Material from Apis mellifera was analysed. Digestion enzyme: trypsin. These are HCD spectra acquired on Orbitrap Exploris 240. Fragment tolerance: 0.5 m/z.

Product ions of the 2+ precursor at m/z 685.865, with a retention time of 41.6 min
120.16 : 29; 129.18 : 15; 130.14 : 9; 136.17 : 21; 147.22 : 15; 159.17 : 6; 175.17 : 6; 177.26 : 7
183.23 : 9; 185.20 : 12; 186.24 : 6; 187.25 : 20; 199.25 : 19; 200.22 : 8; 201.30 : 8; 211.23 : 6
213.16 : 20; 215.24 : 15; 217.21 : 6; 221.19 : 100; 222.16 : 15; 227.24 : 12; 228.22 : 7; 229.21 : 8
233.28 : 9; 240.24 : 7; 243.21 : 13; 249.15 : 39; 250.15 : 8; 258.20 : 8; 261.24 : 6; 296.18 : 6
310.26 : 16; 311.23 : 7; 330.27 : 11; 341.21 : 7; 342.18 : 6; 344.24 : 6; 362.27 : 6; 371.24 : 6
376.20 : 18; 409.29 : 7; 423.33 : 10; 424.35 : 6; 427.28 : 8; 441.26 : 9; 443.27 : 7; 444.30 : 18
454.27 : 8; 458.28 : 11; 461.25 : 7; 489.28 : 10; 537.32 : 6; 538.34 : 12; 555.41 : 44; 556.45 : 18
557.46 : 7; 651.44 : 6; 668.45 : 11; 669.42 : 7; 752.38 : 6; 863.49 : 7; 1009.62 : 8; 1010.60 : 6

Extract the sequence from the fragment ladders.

Neutral mass 1369.715 Da (precursor m/z 685.865, 2+).

The y series goes from the C-terminus, and its starting value is water plus a proton (19.018):
y1 147.22: +128.20 = K/Q
y2 310.26: +163.04 = Y
y3 423.33: +113.07 = L/I
y4 538.34: +115.01 = D
y5 651.44: +113.10 = L/I
y6 752.38: +100.94 = T
y8 1009.62: +257.24 = a gap that could be A + W, or E + K/Q, or R + T
Beyond the last y ion, up to the whole peptide (MH+): 361.10 = a stretch of undetermined residues

b series from the N-terminal end, starting value H+ (1.007):
b2 249.15: +248.14 = a gap that could be F + T, or M(+15.99) + T
b3 362.27: +113.12 = L/I

Putting the steps together: {248.14}L{257.24}TLDLY(K/Q). This is not a full sequence. L stands for leucine or isoleucine, which have the same mass.

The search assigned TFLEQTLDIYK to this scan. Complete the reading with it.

Gap 248.14 -> TF (248.116)
Gap 257.24 -> EQ (257.101)
Peptide mass: 1369.713 Da (calculated).

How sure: 99%
Annotated peaks:
120.16  immonium F
129.18  y1-H2O
136.17  immonium Y
147.22  y1
221.19  a2
249.15  b2
310.26  y2
344.24  b3-H2O
362.27  b3
423.33  y3
538.34  y4
651.44  y5
752.38  y6
863.49  y7-NH3
1009.62  y8
1010.60  y8 iso1